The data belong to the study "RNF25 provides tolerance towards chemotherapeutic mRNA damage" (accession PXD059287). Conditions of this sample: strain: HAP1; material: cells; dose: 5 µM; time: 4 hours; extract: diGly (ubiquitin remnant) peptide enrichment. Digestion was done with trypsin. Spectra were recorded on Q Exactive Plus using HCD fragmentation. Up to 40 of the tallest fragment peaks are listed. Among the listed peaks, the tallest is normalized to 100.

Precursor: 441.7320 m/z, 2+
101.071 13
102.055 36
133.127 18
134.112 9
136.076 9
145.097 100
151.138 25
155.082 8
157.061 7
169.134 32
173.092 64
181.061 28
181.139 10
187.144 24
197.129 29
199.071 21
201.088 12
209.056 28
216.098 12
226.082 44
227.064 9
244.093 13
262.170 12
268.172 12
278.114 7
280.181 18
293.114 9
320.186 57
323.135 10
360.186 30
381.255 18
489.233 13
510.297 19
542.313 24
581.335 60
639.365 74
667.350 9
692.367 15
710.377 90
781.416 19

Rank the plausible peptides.
TAEAELSR(+6), 0.90

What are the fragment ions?
a2 145.097 | y6 710.377 | b2 173.092 | y5 581.335 | imm. E 102.055 | y4 510.297 | y7 781.416 | y3 381.255 | y6-H2O 692.367 | y2 268.172 | y1 181.139 | b2-H2O 155.082

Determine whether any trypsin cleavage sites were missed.
Missed cleavages: none.

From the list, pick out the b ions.
b2.

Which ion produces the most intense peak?
m/z 145.097 is labelled a2, which refers to the first 2 residues (TA), charge 1+, minus CO.

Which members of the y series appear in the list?
y1, y2, y3, y4, y5, y6 and y7.